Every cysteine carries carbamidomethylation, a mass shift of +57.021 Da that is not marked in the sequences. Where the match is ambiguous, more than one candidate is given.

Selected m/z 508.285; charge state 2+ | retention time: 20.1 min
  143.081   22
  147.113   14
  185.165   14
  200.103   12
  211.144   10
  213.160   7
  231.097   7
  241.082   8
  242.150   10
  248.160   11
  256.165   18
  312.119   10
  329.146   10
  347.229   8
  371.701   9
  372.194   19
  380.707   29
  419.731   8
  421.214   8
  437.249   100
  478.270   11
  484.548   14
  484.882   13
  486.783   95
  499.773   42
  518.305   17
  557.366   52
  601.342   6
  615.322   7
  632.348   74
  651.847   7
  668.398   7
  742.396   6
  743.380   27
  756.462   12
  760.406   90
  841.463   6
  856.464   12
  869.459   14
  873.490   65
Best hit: (+43.01)-VLQNGRSAK
Conf.: 0.80
Lower-ranked matches: another sequence or form, 0.20
Precursor neutral mass: 1014.555 Da
Interpreted peaks:
  143.081   22 b1
  147.113   14 y1
  185.165   14 unassigned
  200.103   12 unassigned
  211.144   10 unassigned
  213.160   7 unassigned
  231.097   7 unassigned
  241.082   8 unassigned
  242.150   10 int LQ
  248.160   11 unassigned
  256.165   18 b2
  312.119   10 unassigned
  329.146   10 unassigned
  347.229   8 unassigned
  371.701   9 y7-H2O^2
  372.194   19 y7-NH3^2
  380.707   29 y7^2
  419.731   8 unassigned
  421.214   8 unassigned
  437.249   100 y8^2
  478.270   11 unassigned
  484.548   14 unassigned
  484.882   13 unassigned
  486.783   95 unassigned
  499.773   42 precursor-NH3^2
  518.305   17 y5
  557.366   52 unassigned
  601.342   6 unassigned
  615.322   7 y6-NH3
  632.348   74 y6
  651.847   7 unassigned
  668.398   7 unassigned
  742.396   6 y7-H2O
  743.380   27 y7-NH3
  756.462   12 unassigned
  760.406   90 y7
  841.463   6 a8
  856.464   12 y8-NH3
  869.459   14 b8
  873.490   65 y8

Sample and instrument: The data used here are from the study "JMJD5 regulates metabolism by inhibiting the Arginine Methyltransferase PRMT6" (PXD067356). Species listed for the study: Homo sapiens and Mus musculus. Sample conditions: genotype: JMJD5 catalytically dead mutant. Digestion: trypsin. Instrument and fragmentation method: Orbitrap Fusion Lumos, HCD.